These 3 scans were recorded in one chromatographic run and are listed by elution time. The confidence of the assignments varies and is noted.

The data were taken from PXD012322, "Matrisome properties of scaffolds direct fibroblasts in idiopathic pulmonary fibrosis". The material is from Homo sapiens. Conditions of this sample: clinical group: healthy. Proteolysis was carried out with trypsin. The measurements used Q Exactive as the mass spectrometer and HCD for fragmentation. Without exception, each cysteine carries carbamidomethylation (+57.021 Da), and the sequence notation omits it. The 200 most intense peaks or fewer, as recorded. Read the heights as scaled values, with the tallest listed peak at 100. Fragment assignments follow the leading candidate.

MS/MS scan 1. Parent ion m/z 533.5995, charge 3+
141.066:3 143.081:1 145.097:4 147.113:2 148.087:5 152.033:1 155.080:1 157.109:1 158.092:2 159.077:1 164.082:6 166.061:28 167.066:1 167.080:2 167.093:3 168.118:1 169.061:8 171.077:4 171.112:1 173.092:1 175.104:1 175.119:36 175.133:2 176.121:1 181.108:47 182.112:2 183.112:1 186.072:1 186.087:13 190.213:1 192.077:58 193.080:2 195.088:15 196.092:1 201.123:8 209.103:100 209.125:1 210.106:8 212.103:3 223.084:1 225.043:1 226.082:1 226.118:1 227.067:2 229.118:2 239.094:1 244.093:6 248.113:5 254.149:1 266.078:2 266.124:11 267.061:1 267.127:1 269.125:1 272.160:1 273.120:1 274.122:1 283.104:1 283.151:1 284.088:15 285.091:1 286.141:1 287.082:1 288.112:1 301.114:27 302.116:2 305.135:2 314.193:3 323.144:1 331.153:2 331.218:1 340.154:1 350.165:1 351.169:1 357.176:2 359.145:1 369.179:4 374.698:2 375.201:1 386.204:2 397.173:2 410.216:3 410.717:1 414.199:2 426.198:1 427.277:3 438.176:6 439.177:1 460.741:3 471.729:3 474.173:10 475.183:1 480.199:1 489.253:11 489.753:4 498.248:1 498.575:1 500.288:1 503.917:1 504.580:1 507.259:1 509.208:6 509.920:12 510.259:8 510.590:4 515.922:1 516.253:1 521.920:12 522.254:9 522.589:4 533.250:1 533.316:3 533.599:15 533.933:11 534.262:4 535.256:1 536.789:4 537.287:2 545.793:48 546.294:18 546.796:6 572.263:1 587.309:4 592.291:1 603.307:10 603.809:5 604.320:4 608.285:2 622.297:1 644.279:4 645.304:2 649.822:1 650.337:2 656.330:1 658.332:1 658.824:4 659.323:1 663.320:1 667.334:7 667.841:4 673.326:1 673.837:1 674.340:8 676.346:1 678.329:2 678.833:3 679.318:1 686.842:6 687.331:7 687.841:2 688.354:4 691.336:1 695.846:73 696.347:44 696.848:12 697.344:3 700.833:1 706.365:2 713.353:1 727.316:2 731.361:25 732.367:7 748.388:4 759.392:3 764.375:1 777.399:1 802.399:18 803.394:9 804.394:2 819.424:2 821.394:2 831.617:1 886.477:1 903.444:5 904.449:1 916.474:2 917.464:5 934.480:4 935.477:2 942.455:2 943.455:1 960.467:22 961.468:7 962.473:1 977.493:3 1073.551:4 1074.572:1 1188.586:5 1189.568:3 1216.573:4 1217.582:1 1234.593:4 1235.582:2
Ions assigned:
| m/z | ion |
|---|---|
| 175.119 | y1 +R |
| 331.218 | y2 +R |
| 748.388 | y6 |
| 374.698 | y6++ |
| 819.424 | y7 +A |
| 410.216 | y7++ |
| 460.741 | y8++ +T |
| 977.493 | y9 +G |
| 489.253 | y9++ |
| 545.793 | y10++ +L |
| 603.307 | y11++ +D |
| 667.334 | y12++ +Q |
| 695.846 | y13++ +G |
| 764.375 | y14++ +H |
| 509.920 | y14+++ |
| 209.103 | b2 +AH |
| 266.124 | b3 +G |
| 509.208 | b5 +QD |
| 622.297 | b6 +L |
| 679.318 | b7 +G |
| 157.109 | y1-H2O |
| 158.092 | y1-NH3 |
| 314.193 | y2-NH3 |
| 427.277 | y3-NH3 |
| 587.309 | y4-NH3 |
| 674.340 | y5-NH3 |
| 731.361 | y6-NH3 |
| 802.399 | y7-NH3 |
| 903.444 | y8-NH3 |
| 960.467 | y9-NH3 |
| 1073.551 | y10-NH3 |
| 536.789 | y10-H2O++ |
| 1188.586 | y11-NH3 |
| 658.332 | y12-H2O++ |
| 658.824 | y12-NH3++ |
| 686.842 | y13-H2O++ |
| 687.331 | y13-NH3++ |
| 248.113 | b3-H2O |
| 331.153 | b7-H2O++ |
| 181.108 | a2 |
| 533.599 | prec+++ |
| 141.066 | GT-H2O internal |
| 145.097 | TA-CO internal |
| 155.080 | TA-H2O internal |
| 159.077 | GT internal |
| 167.093 | HG-CO internal |
| 171.112 | LG internal |
| 173.092 | TA internal |
| 186.087 | GQ internal |
| 195.088 | HG internal |
| 201.123 | DL-CO internal |
| 229.118 | DL internal |
| 244.093 | QD internal |
| 254.149 | LGT-H2O internal |
| 272.160 | LGT internal |
| 274.122 | CL internal |
| 286.141 | DLG internal |
| 301.114 | GQD internal |
| 323.144 | HGQ internal |
| 357.176 | QDL internal |
| 414.199 | GQDL internal |
| 438.176 | HGQD internal |
| 176.121 | y1 M+1 |
| 182.112 | a2 M+1 |
| 196.092 | HG internal M+1 |
| 210.106 | b2 M+1 |
| 267.127 | b3 M+1 |
| 302.116 | GQD internal M+1 |
| 375.201 | y6++ M+1 |
| 410.717 | y7++ M+1 |
| 439.177 | HGQD internal M+1 |
| 489.753 | y9++ M+1 |
| 533.933 | prec+++ M+1 |
| 534.262 | prec+++ M+2 |
| 537.287 | y10-H2O++ M+1 |
| 546.294 | y10++ M+1 |
| 546.796 | y10++ M+2 |
| 603.809 | y11++ M+1 |
| 659.323 | y12-NH3++ M+1 |
| 667.841 | y12++ M+1 |
| 696.347 | y13++ M+1 |
| 696.848 | y13++ M+2 |
| 697.344 | y13++ M+3 |
| 732.367 | y6-NH3 M+1 |
| 904.449 | y8-NH3 M+1 |
| 961.468 | y9-NH3 M+1 |
| 962.473 | y9-NH3 M+2 |
Best candidate: AHGQDLGTAGSCLRR
Chance of being right: 99%
PTMs: only the fixed ones; Elemental formula: C63H107N25O22S; Theoretical neutral mass: 1597.7743 Da; Backbone bonds with an ion: 11 of 14; Observed mass: 1597.777 Da

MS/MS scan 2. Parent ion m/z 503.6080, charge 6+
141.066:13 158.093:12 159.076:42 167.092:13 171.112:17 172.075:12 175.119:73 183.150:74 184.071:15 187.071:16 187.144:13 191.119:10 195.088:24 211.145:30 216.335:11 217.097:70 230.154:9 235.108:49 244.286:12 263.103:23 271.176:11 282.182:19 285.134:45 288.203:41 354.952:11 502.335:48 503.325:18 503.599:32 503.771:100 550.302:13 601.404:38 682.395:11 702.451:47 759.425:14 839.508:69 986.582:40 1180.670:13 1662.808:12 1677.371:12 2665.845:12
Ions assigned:
| m/z | ion |
|---|---|
| 175.119 | y1 +R |
| 288.203 | y2 +L |
| 601.404 | y5 +VTL |
| 702.451 | y6 +T |
| 839.508 | y7 +H |
| 986.582 | y8 +F |
| 1180.670 | y10 +GH |
| 263.103 | b2 +FD |
| 158.093 | y1-NH3 |
| 271.176 | y2-NH3 |
| 235.108 | a2 |
| 159.076 | DA-CO internal |
| 167.092 | GH-CO internal |
| 171.112 | LG internal |
| 183.150 | PL-CO internal |
| 187.071 | DA internal |
| 195.088 | GH internal |
| 211.145 | PL internal |
| 282.182 | PLA internal |
| 285.134 | HF internal |
Best candidate: FDAGSGMATIRHPTPLALGHFHTVTLLR
Chance of being right: 90%
PTMs: none; Elemental formula: C136H214N40O36S; Theoretical neutral mass: 3015.5865 Da; Backbone bonds with an ion: 8 of 27; Observed mass: 3015.604 Da

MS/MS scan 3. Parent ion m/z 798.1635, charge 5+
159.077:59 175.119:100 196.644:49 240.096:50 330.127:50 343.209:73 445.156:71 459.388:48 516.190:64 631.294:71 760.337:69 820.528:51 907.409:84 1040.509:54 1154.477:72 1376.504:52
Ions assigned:
| m/z | ion |
|---|---|
| 175.119 | y1 +R |
| 343.209 | y3 +PA |
| 631.294 | y5 +CQ |
| 760.337 | y6 +E |
| 907.409 | y7 +F |
| 1154.477 | y9 +CS |
| 445.156 | b4 |
| 516.190 | b5 +A |
| 1040.509 | b10-H2O |
| 159.077 | a2 |
| 330.127 | AEE internal |
Best candidate: DAEEAISQTIDTIVDM(ox)IKNNVEQVCCSFECQPAR
Chance of being right: 60%
Next best: something else 40%
Observed mass: 3985.781 Da